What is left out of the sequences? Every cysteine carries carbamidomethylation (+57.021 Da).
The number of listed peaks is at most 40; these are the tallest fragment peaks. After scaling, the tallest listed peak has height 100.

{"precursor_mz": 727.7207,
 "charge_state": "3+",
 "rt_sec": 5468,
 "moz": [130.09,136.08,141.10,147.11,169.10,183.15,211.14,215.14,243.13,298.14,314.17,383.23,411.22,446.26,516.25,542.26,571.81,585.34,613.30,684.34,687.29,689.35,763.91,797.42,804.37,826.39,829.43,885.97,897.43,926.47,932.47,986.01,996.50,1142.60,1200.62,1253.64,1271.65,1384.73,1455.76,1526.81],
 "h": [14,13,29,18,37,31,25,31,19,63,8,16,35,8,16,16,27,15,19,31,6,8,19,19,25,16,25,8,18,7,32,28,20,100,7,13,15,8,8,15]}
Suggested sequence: IPAEIMAALEPIKDNEEAVK
Confidence: 0.99
Modified residues: none
Elemental formula: C96H161N23O32S
Calculated monoisotopic mass: 2180.1399 Da
Mass error: +0.2 ppm
Cleavages seen: 13 of 19
Source protein: Methylenetetrahydrofolate reductase (KK1_032039, A0A151RV29)
Neutral mass: 2180.140 Da
What each peak is: 130.09 -> y(1)-NH3; 141.10 -> int. PA-CO; 147.11 -> y(1); 169.10 -> int. PA; 183.15 -> a(2); 211.14 -> b(2); 215.14 -> int. EI-CO; 243.13 -> int. EI; 298.14 -> int. PAE; 314.17 -> int. AEI; 383.23 -> a(4); 411.22 -> b(4); 446.26 -> y(4); 542.26 -> int. PAEIM; 571.81 -> y(10)++; 613.30 -> int. PAEIMA; 689.35 -> y(6); 763.91 -> y(14)++; 797.42 -> b(8); 804.37 -> y(7); 829.43 -> y(15)++; 885.97 -> y(16)++; 932.47 -> y(8); 986.01 -> y(18)++; 1142.60 -> y(10); 1253.64 -> y(11)-H2O; 1271.65 -> y(11); 1384.73 -> y(12); 1455.76 -> y(13); 1526.81 -> y(14)

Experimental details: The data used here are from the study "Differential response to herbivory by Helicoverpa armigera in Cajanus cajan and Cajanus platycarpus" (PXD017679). Biological source: Cajanus cajan. Sample details: material: leaf. The proteins were cleaved with trypsin. The spectra were recorded on Q Exactive HF.